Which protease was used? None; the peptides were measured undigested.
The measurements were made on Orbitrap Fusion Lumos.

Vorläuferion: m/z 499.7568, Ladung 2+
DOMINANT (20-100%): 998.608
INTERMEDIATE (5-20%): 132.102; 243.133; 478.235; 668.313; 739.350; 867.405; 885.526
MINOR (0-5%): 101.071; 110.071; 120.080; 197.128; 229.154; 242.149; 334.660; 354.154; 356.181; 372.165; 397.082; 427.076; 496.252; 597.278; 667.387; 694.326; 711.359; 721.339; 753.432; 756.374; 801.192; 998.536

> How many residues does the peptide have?
Number of residues: 9.

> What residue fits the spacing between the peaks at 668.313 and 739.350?
Gap of 71.037 observed, consistent with residue mass 71.037 for alanine (A).

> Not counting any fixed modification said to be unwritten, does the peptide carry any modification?
No, nothing to report.

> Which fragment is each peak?
132.10  y1
372.17  b3
597.28  b5
668.31  b6
334.66  b6++
739.35  b7
867.41  b8
242.15  y2-H2O
243.13  y2-NH3
354.15  b3-H2O
721.34  b7-H2O
711.36  a7
496.25  internal PQAAQ
101.07  imm(Q)
110.07  imm(H)
120.08  imm(F)

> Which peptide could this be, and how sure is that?
FSHPQAAQL
Probability correct: 99%

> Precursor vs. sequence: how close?
The error is +0.9 ppm, given a calculated m/z of 499.7563.